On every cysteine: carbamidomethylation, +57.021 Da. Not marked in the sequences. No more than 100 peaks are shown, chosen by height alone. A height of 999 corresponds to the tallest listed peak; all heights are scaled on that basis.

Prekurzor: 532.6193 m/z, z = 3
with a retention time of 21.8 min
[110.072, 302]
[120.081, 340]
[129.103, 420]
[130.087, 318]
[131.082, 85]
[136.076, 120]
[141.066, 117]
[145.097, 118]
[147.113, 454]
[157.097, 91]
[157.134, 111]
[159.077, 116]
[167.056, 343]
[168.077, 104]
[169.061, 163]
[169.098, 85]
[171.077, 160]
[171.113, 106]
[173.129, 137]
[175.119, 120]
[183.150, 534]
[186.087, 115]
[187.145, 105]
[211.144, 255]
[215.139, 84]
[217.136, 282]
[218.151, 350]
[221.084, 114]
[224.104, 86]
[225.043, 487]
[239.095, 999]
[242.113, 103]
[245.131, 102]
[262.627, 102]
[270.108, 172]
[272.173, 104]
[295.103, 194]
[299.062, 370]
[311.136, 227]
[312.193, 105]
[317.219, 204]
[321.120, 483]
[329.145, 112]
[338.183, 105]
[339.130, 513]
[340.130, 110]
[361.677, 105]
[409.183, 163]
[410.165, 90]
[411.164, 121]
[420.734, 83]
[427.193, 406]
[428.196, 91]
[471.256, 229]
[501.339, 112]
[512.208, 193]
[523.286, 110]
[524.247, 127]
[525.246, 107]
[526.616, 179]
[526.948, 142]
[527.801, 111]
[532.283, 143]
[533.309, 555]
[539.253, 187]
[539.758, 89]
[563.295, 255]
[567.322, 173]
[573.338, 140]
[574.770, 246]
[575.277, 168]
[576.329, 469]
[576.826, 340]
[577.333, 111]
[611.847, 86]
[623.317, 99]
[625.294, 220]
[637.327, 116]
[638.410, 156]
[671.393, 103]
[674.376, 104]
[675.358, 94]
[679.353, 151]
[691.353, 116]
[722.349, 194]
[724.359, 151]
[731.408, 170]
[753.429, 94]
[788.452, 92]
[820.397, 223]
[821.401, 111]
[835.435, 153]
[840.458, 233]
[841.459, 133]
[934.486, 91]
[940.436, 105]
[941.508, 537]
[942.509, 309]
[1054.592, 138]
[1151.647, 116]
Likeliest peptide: QGTSAPLTSDHAIVAK
Match probability: 99%
Modifications: none | Molecular formula: C68H114N20O24 | Calculated monoisotopic mass: 1594.8315 Da | Precursor error: +2.9 ppm | Share of listed intensity explained: 41% | Backbone bonds with an ion: 11 of 15 | Observed mass: 1594.836 Da | Residues the ladder does not order: Q1-G2, T3-S4, D10-H11, A12-I13
Fragment ions: 110.072 immonium H, 129.103 y_1-H2O, 130.087 y_1-NH3, 147.113 y_1, 168.077 b_2-H2O, 169.061 b_2-NH3, 186.087 b_2, 218.151 y_2, 270.108 b_3-NH3, 312.193 PLT internal, 317.219 y_3, 411.164 SDHA internal, 420.734 y_8++, 427.193 b_5-H2O, 428.196 b_5-H2O iso1, 471.256 y_9++, 501.339 y_5, 524.247 b_6-H2O, 526.616 parent-H2O+++, 526.948 parent-H2O+++ iso1, 527.801 y_10++, 539.253 b_11-H2O++, 539.758 b_11-H2O++ iso1, 567.322 y_11-H2O++, 574.770 b_12-H2O++, 575.277 b_12-H2O++ iso1, 576.329 y_11++, 576.826 y_11++ iso1, 577.333 y_11++ iso2, 611.847 y_12++, 637.327 b_7-H2O, 753.429 y_7, 840.458 y_8, 841.459 y_8 iso1, 940.436 b_10-H2O, 941.508 y_9, 942.509 y_9 iso1, 1054.592 y_10, 1151.647 y_11

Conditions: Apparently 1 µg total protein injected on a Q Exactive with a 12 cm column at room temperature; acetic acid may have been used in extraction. Protease used: trypsin. The spectra were recorded with HCD fragmentation.